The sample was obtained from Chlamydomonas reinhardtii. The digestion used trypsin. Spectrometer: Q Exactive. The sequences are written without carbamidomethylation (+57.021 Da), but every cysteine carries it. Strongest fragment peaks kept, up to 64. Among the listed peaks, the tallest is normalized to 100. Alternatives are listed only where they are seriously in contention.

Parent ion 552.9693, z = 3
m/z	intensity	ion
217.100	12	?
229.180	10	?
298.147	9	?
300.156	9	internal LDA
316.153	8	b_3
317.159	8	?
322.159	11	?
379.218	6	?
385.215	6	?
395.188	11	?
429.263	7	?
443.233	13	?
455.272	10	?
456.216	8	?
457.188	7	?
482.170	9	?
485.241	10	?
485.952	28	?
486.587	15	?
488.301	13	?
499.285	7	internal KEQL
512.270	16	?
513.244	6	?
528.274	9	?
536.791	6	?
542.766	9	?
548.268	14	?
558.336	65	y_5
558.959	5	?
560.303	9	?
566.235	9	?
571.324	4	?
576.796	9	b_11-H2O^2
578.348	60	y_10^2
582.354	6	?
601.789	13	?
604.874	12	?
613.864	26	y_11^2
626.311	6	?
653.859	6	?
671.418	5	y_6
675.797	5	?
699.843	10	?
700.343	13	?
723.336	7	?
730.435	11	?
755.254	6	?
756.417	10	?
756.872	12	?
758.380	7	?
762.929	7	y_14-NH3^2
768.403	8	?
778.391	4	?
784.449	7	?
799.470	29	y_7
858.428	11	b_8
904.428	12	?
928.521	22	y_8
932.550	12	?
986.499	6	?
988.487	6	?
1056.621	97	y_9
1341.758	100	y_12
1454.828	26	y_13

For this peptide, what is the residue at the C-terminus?
Arginine, symbol R.

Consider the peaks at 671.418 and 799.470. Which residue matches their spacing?
The residue mass of glutamine (Q) is 128.059, which matches the gap of 128.052.

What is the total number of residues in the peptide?
15 residues in total.

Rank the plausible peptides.
- DSLDAVKEQLAAQLR - 99%

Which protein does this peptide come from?
Uncharacterized protein (CHLRE_12g509750v5, A8IKI9), residues 190 to 204.

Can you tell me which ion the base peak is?
At m/z 1341.758: y_12, corresponding to the last 12 residues (DAVKEQLAAQLR), charge 1+.